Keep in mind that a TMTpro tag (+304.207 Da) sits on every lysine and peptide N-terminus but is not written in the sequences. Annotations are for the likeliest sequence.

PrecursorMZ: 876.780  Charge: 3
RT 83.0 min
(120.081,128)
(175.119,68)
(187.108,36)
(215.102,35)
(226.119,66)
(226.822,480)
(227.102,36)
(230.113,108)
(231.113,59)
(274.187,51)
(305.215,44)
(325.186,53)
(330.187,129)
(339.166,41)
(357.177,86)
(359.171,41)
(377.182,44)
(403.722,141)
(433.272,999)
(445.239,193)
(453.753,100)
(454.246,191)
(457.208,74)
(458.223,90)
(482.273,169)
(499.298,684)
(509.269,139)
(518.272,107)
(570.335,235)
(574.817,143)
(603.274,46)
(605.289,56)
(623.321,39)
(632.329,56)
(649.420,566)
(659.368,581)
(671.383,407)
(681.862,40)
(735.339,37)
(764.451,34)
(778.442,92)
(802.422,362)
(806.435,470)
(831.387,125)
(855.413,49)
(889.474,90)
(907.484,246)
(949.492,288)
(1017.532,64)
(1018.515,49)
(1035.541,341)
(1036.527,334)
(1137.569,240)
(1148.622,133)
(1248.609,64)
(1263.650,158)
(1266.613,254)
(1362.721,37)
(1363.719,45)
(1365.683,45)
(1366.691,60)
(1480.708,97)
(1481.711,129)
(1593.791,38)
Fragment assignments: y1 at 175.119, y2 at 274.187, y4 at 499.298, y5 at 570.335, y6 at 671.383, y7 at 802.422, y8 at 949.492, y9 at 1036.527, y10 at 1137.569, y11 at 1266.613, y12 at 1365.683, y13 at 1480.708, y14 at 1593.791, b1 at 433.272, b3 at 659.368, b4 at 806.435, b5 at 907.484, b6 at 1035.541, b7 at 1148.622, b8 at 1263.650, b9 at 1362.721, y4-NH3 at 482.273, y11-H2O at 1248.609, b5-H2O at 889.474, b6-H2O at 1017.532, b6-NH3 at 1018.515, a4 at 778.442, int(DV-CO) at 187.108, int(DV) at 215.102, int(PQ) at 226.119, int(PE) at 227.102, int(TQ) at 230.113, int(PQV) at 325.186, int(QID) at 357.177, int(FTQ-H2O) at 359.171, int(FTQ) at 377.182, int(TQID) at 458.223, int(PEFTQ) at 603.274, Imm-F at 120.081, tag ion at 305.215, b9 M+1 at 1363.719, y12 M+1 at 1366.691, y13 M+1 at 1481.711
Candidates:
  QPEFTQIDVETSFMTAPQVR, probability 0.99
Modified residues: only the fixed ones; Formula: C110[13C]7H183N27[15N]2O37S; Monoisotopic mass: 2627.3226 Da; Bond coverage: 17 of 19; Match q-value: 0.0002; Observed mass: 2627.318 Da

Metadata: Enzymatic digestion was performed using trypsin. Instrument used: Orbitrap Fusion Lumos.